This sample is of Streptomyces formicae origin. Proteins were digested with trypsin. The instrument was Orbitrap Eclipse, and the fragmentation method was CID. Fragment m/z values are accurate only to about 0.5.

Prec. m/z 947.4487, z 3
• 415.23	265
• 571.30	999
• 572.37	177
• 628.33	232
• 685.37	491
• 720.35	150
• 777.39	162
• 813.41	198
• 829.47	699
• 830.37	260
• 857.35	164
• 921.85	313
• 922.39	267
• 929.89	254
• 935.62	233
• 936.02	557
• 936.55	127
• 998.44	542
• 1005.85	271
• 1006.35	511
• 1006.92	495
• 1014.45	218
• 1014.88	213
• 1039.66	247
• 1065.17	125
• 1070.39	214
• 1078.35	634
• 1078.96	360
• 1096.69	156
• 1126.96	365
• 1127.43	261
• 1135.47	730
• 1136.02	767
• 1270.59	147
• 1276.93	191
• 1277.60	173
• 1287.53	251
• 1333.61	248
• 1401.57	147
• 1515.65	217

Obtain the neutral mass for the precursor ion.
M = (m/z − 1.00728) × 3 = 2839.324 Da.

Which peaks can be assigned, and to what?
571.30 [y5]; 685.37 [y6]; 813.41 [y7]; 998.44 [y9]; 1127.43 [y10]; 1287.53 [y11]; 1401.57 [y12]; 1515.65 [y13]; 1006.35 [y18^2]; 628.33 [b3]; 829.47 [b5]; 415.23 [b5^2]; 1039.66 [b7]; 1096.69 [b8]; 720.35 [b11^2]; 777.39 [b12^2]; 857.35 [b13^2]; 921.85 [b14^2]; 1014.45 [b16^2]; 1078.35 [b17^2]; 1135.47 [b18^2]; 1276.93 [b21^2]; 1333.61 [b22^2]; 1126.96 [b18-H2O^2 or b18-NH3^2]; 572.37 [y5 M+1]; 830.37 [b5 M+1]

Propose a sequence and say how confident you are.
(tmtpro)-VSHSNPLGNDNNC(cam)ENAQNPGELR, 99%